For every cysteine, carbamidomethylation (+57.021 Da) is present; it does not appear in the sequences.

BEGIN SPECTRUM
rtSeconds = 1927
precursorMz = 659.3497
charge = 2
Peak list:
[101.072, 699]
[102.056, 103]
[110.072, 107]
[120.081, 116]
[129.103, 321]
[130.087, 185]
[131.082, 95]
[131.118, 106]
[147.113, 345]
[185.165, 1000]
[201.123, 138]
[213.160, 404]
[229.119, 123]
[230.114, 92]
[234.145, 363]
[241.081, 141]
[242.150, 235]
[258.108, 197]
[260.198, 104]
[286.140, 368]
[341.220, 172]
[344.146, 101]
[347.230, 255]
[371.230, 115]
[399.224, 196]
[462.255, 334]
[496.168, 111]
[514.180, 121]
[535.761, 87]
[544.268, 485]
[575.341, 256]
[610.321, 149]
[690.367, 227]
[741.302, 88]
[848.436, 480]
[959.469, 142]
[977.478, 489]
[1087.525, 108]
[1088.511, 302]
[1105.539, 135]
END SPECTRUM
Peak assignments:
147.113: y1
234.145: y2
347.230: y3
462.255: y4
575.341: y5
690.367: y6
848.436: y8
977.478: y9
1105.539: y10
213.160: b2
341.220: b3
129.103: y1-H2O
130.087: y1-NH3
959.469: y9-H2O
1087.525: y10-H2O
1088.511: y10-NH3
544.268: y10-H2O(2+)
610.321: b6-H2O
185.165: a2
201.123: internal LS
229.119: internal DI
230.114: internal QE-CO
242.150: internal LQ
258.108: internal QE
344.146: internal DID
101.072: immonium Q
102.056: immonium E
Hits:
1. VLQEGTDIDLSK - 99%
Formula: C56H96N14O22
Monoisotopic mass: 1316.6824 Da
Precursor error: +1.9 ppm
Intensity explained: 82%
Bond coverage: 9 of 11
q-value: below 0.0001
Order taken from the database: V1-L2, G5-T6

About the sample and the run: The peptides result from digestion with trypsin. Fragmentation: HCD.